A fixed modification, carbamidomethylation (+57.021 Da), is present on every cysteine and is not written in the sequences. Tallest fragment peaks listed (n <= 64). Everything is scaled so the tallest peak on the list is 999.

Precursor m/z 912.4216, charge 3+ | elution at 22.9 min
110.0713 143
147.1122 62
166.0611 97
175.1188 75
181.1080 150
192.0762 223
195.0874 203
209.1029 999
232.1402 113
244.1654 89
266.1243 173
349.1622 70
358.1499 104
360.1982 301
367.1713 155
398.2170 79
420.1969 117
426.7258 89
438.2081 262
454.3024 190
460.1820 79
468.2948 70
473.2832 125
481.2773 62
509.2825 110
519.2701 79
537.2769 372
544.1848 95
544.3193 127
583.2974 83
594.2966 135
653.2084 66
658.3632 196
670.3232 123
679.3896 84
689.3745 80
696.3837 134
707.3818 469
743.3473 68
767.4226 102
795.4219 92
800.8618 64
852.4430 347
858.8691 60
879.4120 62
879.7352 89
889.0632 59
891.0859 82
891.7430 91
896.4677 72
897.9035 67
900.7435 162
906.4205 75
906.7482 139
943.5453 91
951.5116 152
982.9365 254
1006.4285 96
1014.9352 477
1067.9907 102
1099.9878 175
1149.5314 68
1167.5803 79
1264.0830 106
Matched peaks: y1 +R (175.1188); y2 +G (232.1402); y4 +GA (360.1982); y5 +L (473.2832); y6 +A (544.3193); y7 +N (658.3632); y8 +H (795.4219); y8++ (398.2170); y9 +G (852.4430); y9++ (426.7258); y10 +V (951.5116); y12 +SE (1167.5803); y15++ +M(ox)GN (743.3473); y16++ +D (800.8618); y20++ (1014.9352); y22++ +GL (1099.9878); y23++ +V (1149.5314); y26++ +GTA (1264.0830); b2 +AH (209.1029); b3 +G (266.1243); b4 +T (367.1713); b5 +A (438.2081); b6 +V (537.2769); b7 +G (594.2966); b8 +L (707.3818); y20-CH4SO++ (982.9365); y20-NH3++ (1006.4285); y22-CH4SO++ (1067.9907); b4-H2O (349.1622); b5-H2O (420.1969); b6-H2O (519.2701); b8-H2O (689.3745); a2 (181.1080); a6 (509.2825); a8 (679.3896); precursor-CH4SO+++ (891.0859); precursor-H2O+++ (906.4205); precursor-NH3+++ (906.7482); int HG (195.0874); int PSEDD (544.1848); Imm-H (110.0713)
Sequence: AHGTAVGLPSEDDM(ox)GNSEVGHNALGAGR
Confidence in the match: confident
Elemental formula: C110H175N37O43S | Calculated mass: 2734.2365 Da | Share of listed intensity explained: 76% | Cleavages seen: 19 of 27 | Precursor neutral mass: 2734.243 Da

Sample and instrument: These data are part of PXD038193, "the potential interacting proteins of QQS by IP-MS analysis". Sample source (organism): Arabidopsis thaliana. Experimental condition: material: anthers; time: flower stage 12-15; genotype: QQS overexpression (35S:QQS-Flag); extract: anti-FLAG immunoprecipitation. Proteins were proteolysed with trypsin. The fragmentation method was HCD, and the measurements were made on LTQ.